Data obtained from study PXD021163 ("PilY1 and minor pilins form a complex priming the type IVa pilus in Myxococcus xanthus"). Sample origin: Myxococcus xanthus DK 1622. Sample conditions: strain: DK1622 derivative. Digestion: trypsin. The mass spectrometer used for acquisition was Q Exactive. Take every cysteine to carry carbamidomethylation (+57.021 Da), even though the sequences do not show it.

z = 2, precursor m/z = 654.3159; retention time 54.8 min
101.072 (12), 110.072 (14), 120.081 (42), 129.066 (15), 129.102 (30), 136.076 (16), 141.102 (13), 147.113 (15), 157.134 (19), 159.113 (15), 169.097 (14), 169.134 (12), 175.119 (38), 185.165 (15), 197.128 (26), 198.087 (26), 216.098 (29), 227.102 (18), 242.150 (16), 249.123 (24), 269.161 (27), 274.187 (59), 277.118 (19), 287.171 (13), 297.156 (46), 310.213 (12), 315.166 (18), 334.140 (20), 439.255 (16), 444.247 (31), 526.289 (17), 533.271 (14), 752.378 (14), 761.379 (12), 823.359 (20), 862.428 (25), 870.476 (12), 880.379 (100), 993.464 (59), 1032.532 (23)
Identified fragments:
  880.379 y8
  274.187 y2
  993.464 y9
  297.156 b4-H2O
  120.081 imm. F
  175.119 y1
  216.098 b3
  198.087 b3-H2O
  823.359 y7
  315.166 b4
  129.066 b2
  287.171 a4
  101.072 a2
Proposed sequence: GASVLGGFDDDVR
Certainty: confident
Elemental formula: C55H86N16O21 | Error: +1.5 ppm | Intensity explained: 49% | Cleavages seen: 7 of 12 | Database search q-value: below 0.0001 | Organism: Myxococcus xanthus | Neutral mass: 1306.617 Da | Order not fixed by the main ion series: G1-A2, G7-D11